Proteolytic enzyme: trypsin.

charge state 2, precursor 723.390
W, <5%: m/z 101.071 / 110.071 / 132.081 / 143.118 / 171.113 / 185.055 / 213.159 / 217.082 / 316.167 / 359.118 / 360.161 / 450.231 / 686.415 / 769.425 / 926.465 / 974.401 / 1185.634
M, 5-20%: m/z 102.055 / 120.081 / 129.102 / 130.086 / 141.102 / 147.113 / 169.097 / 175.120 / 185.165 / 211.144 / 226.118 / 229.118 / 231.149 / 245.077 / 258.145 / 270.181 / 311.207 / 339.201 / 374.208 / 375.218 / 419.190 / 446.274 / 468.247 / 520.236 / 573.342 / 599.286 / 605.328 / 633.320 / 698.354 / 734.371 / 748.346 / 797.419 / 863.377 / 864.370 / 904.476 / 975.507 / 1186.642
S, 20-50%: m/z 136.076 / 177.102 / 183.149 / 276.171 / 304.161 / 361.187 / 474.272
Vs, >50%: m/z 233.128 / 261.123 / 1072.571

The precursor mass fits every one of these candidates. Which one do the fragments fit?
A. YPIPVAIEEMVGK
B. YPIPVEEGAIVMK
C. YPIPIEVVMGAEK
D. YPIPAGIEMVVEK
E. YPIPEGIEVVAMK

It is D, YPIPAGIEMVVEK.

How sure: almost certain, 99%
Peak annotations:
* 102.055 = E immonium
* 129.102 = y1-H2O
* 130.086 = y1-NH3
* 136.076 = Y immonium
* 147.113 = y1
* 226.118 = internal PAG
* 233.128 = a2
* 258.145 = y2-H2O
* 261.123 = b2
* 339.201 = internal IPAG
* 374.208 = b3
* 375.218 = y3
* 599.286 = internal PAGIEM
* 605.328 = y5
* 734.371 = y6
* 904.476 = y8
* 975.507 = y9
* 1072.571 = y10
* 1185.634 = y11